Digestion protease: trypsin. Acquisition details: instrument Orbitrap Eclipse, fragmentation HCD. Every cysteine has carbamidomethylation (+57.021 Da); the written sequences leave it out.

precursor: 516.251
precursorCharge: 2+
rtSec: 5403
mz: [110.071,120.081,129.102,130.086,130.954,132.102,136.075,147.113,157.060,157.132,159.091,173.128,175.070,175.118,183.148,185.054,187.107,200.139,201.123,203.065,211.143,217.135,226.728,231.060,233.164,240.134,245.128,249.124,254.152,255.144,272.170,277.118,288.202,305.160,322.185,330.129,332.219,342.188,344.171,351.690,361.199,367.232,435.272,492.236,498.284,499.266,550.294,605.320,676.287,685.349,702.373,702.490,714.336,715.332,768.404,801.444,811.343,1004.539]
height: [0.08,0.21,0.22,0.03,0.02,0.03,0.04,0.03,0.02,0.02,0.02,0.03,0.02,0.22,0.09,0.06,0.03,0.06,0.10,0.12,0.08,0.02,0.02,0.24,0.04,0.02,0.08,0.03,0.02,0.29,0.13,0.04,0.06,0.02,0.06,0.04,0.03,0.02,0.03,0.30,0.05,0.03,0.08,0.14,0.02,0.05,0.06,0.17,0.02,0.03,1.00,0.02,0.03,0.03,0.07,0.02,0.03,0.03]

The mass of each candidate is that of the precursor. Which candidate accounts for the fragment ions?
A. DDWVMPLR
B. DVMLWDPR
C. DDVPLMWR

Answer: C (DDVPLMWR). Matches (b and y ions) = 4 for A, 2 for B and 9 for C.

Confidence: 0.99
Fragment matches: 175.12 y1 +R, 361.20 y2 +W, 492.24 y3 +M, 605.32 y4 +L, 702.37 y5 +P, 351.69 y5++, 801.44 y6 +V, 231.06 b2 +DD, 330.13 b3 +V, 344.17 y2-NH3, 685.35 y5-NH3, 203.07 a2, 183.15 int. PL-CO, 211.14 int. PL, 159.09 immonium W